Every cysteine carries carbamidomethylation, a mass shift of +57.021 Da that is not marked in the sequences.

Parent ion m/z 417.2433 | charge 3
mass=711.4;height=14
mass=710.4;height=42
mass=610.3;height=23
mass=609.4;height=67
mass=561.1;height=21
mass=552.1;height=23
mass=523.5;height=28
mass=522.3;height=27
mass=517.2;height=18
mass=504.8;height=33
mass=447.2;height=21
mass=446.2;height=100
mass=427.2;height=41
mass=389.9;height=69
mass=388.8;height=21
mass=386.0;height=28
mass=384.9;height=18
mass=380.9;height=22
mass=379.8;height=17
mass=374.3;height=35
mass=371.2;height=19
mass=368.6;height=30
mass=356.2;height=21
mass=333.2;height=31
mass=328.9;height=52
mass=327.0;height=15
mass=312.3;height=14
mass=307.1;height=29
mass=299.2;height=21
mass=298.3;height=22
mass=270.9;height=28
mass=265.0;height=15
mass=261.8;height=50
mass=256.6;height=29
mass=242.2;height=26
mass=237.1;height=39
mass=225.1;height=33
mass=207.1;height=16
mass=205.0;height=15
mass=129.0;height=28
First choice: (+26)-SKGKITYLKGE (strong, 85%)
Mods: an acetaldehyde adduct on the N-terminus
Calculated mass: 1248.7078 Da
Share of listed intensity explained: 51%
Bonds covered: 9 of 10
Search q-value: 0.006
Assigned peaks:
mass=711.4;height=14 y6+ 13C
mass=710.4;height=42 y6+
mass=610.3;height=23 y5+ 13C
mass=609.4;height=67 y5+
mass=561.1;height=21 ?
mass=552.1;height=23 b10++
mass=523.5;height=28 b9++
mass=522.3;height=27 b5-H2O+
mass=517.2;height=18 ?
mass=504.8;height=33 y9++
mass=447.2;height=21 y4+ 13C
mass=446.2;height=100 y4+
mass=427.2;height=41 b4+
mass=389.9;height=69 ?
mass=388.8;height=21 ?
mass=386.0;height=28 ?
mass=384.9;height=18 ?
mass=380.9;height=22 ?
mass=379.8;height=17 y10+++
mass=374.3;height=35 ?
mass=371.2;height=19 ?
mass=368.6;height=30 ?
mass=356.2;height=21 y6++
mass=333.2;height=31 y3+
mass=328.9;height=52 ?
mass=327.0;height=15 ?
mass=312.3;height=14 ?
mass=307.1;height=29 ?
mass=299.2;height=21 ?
mass=298.3;height=22 ?
mass=270.9;height=28 b5++
mass=265.0;height=15 ?
mass=261.8;height=50 b5-H2O++
mass=256.6;height=29 ?
mass=242.2;height=26 b2+
mass=237.1;height=39 ?
mass=225.1;height=33 ?
mass=207.1;height=16 ?
mass=205.0;height=15 y2+
mass=129.0;height=28 ?

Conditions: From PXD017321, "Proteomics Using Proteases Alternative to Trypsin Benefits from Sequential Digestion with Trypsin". Organism of origin: Schizosaccharomyces pombe OY26. Sample details: strain: oy26; material: whole cell lysate; extract: in-gel digest with GluC. Protease used: Glu-C. MS/MS on LTQ Orbitrap Elite, fragmentation by CID. Low-resolution MS/MS; allow 0.5 m/z on fragment masses.